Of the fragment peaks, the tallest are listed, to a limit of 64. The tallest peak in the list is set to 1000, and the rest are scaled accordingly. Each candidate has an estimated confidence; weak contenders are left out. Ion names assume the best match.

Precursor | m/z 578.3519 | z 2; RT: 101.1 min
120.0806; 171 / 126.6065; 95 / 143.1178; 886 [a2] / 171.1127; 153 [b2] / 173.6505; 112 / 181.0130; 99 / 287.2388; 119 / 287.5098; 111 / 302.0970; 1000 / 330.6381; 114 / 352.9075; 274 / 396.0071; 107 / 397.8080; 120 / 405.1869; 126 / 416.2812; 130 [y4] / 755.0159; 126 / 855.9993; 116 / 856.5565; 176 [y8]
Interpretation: GIEDLVIVGIK (0.90)
Mods: none
Elemental formula: C53H94N12O16
Monoisotopic mass: 1154.6911 Da
Precursor error: -1.6 ppm
Explained intensity: 33%
Bonds covered: 3 of 10
Protein: Bifunctional protein PyrR (pyrR, A0A3S6QN68)
Residues: 28-38
Organism: Liquorilactobacillus hordei
Observed mass: 1154.689 Da

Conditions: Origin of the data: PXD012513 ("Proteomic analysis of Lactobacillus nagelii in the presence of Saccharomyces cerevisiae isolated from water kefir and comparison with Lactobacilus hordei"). Sample details: organism: Liquorilactobacillus hordei; strain: TMW 1.1822; material: whole culture cells; treatment: none (single culture); time: 10 hour; medium: water kefir medium. Proteolysis: trypsin. Instrument: Q Exactive HF, HCD.